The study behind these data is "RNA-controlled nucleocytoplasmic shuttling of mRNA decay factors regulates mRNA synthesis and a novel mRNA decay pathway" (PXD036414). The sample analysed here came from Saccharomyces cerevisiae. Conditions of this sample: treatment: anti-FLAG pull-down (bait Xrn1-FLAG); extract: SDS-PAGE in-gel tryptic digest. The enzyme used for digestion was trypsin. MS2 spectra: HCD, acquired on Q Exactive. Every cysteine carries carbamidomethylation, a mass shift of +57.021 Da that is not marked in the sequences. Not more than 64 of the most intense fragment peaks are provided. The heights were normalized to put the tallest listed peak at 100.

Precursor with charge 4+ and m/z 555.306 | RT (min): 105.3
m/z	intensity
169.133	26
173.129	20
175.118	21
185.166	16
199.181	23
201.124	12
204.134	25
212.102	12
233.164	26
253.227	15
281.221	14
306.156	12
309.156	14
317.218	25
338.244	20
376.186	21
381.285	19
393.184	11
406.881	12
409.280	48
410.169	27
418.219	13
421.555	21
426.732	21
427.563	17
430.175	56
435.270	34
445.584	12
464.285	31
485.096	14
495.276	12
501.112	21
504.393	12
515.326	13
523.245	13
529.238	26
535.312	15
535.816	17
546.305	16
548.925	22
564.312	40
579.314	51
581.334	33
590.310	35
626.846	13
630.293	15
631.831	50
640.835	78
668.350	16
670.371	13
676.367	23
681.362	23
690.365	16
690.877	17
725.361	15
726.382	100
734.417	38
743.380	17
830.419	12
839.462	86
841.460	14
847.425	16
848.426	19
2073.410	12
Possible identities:
1) YEHVTLKPPNTVIFDFLGK | 99%
Molecular formula: C106H160N24O28
Calculated monoisotopic mass: 2217.1834 Da
Explained intensity: 50%
Bond coverage: 12 of 18
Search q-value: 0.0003
Protein's organism: Saccharomyces cerevisiae
Observed mass: 2217.195 Da
Fragment annotation:
* 204.134 = y2
* 317.218 = y3
* 464.285 = y4
* 579.314 = y5
* 726.382 = y6
* 839.462 = y7
* 430.175 = b3
* 529.238 = b4
* 630.293 = b5
* 743.380 = b6
* 590.310 = b10 2+
* 640.835 = b11 2+
* 427.563 = b11 3+
* 690.365 = b12 2+
* 725.361 = b6-H2O
* 631.831 = b11-H2O 2+
* 681.362 = b12-H2O 2+
* 173.129 = internal-VT-CO
* 201.124 = internal-VT
* 212.102 = internal-PN
* 309.156 = internal-PPN
* 376.186 = internal-IFD
* 410.169 = internal-FDF